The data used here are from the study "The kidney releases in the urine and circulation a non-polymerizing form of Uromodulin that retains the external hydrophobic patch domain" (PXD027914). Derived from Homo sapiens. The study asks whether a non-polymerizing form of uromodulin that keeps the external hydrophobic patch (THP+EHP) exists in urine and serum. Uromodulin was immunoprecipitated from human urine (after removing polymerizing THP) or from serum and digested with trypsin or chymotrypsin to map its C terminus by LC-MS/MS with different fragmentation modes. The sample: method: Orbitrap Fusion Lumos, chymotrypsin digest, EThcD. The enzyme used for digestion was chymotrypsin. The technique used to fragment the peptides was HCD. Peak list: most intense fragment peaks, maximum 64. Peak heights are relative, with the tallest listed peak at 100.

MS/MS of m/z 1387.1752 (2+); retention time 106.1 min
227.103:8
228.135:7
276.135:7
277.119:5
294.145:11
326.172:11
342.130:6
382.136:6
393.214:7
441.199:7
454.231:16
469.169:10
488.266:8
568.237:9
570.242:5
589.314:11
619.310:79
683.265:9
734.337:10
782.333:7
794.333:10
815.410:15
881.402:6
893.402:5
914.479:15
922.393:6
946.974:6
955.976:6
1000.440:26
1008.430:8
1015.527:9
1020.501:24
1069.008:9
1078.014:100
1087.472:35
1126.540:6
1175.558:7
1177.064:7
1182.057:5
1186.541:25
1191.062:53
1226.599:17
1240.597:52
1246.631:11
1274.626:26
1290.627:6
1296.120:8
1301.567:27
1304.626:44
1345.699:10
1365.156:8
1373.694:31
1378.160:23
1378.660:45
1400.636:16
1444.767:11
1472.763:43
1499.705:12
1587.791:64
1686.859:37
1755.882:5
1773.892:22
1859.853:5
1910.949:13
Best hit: MISRTPEVTC(cam)VVVDVSHEDPEVQF - 90%
Molecular formula: C119H189N31O41S2 | Calculated mass: 2772.3099 Da | Explained intensity: 91% | Residues whose order the peaks leave open: M1-R4, P6-E7
Peaks accounted for: int(PE) 227.103, int(VQ) 228.135, y2-H2O 276.135, y2-NH3 277.119, y2 294.145, int(PEV) 326.172, int(EDP) 342.130, int(HED) 382.136, y3 393.214, int(DPEV) 441.199, int(PEVQ) 454.231, int(SHED) 469.169, b4 488.266, b5 589.314, y5 619.310, y6 734.337, b7 815.410, b8 914.479, b17-H2O++ 946.974, b17++ 955.976, y8 1000.440, b9 1015.527, b18++ 1020.501, b19-H2O++ 1069.008, b19++ 1078.014, y9 1087.472, b20++ 1126.540, b10 1175.558, b21-H2O++ 1182.057, y10 1186.541, b21++ 1191.062, b22++ 1240.597, a11 1246.631, b11 1274.626, b23-NH3++ 1296.120, y11 1301.567, b23++ 1304.626, a12 1345.699, b12 1373.694, p-H2O++ 1378.160, p-NH3++ 1378.660, y12 1400.636, a13 1444.767, b13 1472.763, y13 1499.705, b14 1587.791, b15 1686.859, b16-H2O 1755.882, b16 1773.892, y16 1859.853, b17 1910.949